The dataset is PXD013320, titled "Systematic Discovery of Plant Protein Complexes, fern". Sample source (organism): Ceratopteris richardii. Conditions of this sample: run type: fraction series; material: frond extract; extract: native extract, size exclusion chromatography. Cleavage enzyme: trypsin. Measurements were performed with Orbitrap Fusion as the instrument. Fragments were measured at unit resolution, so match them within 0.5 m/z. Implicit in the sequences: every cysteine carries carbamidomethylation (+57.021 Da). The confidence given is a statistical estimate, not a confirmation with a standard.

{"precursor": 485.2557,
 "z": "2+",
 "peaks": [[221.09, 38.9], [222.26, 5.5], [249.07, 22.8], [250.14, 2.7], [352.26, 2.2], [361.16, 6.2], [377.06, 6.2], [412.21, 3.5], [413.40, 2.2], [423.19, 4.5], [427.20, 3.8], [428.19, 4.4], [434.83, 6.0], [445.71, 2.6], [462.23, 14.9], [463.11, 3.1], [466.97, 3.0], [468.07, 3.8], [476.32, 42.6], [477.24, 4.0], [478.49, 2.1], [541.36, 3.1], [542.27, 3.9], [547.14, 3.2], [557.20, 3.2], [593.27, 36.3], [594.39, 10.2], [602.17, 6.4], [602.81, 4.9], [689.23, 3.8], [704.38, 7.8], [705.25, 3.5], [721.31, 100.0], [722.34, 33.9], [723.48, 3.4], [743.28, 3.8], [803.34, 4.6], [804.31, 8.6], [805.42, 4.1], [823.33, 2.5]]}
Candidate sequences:
1. TFQGLFEK 0.99
Molecular formula: C46H68N10O13; Calculated mass: 968.4967 Da; Bond coverage: 5 of 7; Source protein: Lipoxygenase (KP509_38G012900, A0A8T2Q1X5); Neutral mass: 968.497 Da
Fragment ions: 221.09 is a2 | 249.07 is b2 | 361.16 is y6(2+) | 377.06 is b3 | 423.19 is y3 | 434.83 is y7(2+) | 476.32 is precursor-H2O(2+) | 547.14 is b5 | 593.27 is y5 | 594.39 is y5 13C | 704.38 is y6-NH3 | 705.25 is y6-NH3 13C | 721.31 is y6 | 722.34 is y6 13C | 823.33 is b7